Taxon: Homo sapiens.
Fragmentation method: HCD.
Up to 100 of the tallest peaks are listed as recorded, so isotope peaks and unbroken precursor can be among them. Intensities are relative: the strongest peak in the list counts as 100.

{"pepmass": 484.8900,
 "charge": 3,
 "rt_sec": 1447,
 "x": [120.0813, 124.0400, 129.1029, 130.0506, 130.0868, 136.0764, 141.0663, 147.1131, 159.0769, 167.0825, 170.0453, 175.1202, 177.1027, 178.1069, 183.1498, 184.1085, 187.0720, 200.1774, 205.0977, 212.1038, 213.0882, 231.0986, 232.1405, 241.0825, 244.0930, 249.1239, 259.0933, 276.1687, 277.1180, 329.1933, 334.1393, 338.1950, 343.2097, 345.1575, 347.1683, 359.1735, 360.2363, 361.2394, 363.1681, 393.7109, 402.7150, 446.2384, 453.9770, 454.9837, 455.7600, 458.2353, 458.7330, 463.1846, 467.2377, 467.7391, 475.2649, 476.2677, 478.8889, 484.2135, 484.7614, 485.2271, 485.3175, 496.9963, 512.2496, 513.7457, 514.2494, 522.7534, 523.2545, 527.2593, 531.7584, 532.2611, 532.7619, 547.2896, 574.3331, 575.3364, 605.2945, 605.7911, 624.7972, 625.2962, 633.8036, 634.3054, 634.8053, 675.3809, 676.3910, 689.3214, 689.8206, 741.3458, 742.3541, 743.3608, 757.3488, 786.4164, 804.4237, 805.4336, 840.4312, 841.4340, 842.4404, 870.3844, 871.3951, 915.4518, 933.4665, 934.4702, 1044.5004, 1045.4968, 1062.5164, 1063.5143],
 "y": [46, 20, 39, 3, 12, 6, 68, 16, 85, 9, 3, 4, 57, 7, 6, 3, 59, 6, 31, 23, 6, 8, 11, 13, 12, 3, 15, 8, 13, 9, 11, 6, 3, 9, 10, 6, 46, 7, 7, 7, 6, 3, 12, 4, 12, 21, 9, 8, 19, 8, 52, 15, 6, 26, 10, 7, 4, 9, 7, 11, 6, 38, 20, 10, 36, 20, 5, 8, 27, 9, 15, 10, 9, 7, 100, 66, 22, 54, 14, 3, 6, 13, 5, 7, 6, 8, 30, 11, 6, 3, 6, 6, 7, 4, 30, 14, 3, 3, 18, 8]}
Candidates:
- GEGFEEETVDGRK: fairly confident
Intensity explained: 74%
Neutral mass: 1451.648 Da
Order not shown by the fragments: G1-E2, G11-R12
Fragment annotation: 633.8036 = y11^2; 159.0769 = a2; 634.3054 = y11^2 isotope; 187.0720 = b2; 177.1027 = internal-GF-28; 675.3809 = y6; 475.2649 = y4; 120.0813 = imm(F); 360.2363 = y3; 129.1029 = y1-18; 522.7534 = y9-18^2; 531.7584 = y9^2; 205.0977 = internal-GF; 933.4665 = y8; 804.4237 = y7; 574.3331 = y5; 634.8053 = y11^2 2nd isotope; 458.2353 = y4-17; 523.2545 = y9-18^2 isotope; 532.2611 = y9^2 isotope; 467.2377 = y8^2; 1062.5164 = y9; 147.1131 = y1; 605.2945 = y10^2; 476.2677 = y4 isotope; 259.0933 = internal-EE; 934.4702 = y8 isotope; 241.0825 = internal-EE-18; 277.1180 = internal-FE; 130.0868 = y1-17; 244.0930 = b3; 805.4336 = y7 isotope; 334.1393 = internal-EGF; 605.7911 = y10^2 isotope; 575.3364 = y5 isotope; 624.7972 = y11-18^2; 1063.5143 = y9 isotope; 463.1846 = internal-EGFE; 467.7391 = y8^2 isotope; 786.4164 = y7-18; 231.0986 = internal-ET; 393.7109 = y7-18^2; 625.2962 = y11-18^2 isotope; 361.2394 = y3 isotope; 178.1069 = internal-GF-28 isotope; 402.7150 = y7^2; 338.1950 = y6^2; 213.0882 = internal-ET-18; 478.8889 = p-18^3; 532.7619 = y9^2 2nd isotope; 915.4518 = y8-18; 249.1239 = internal-FE-28; 1045.4968 = y9-18 isotope; 689.3214 = y12-18^2; 343.2097 = y3-17; 1044.5004 = y9-18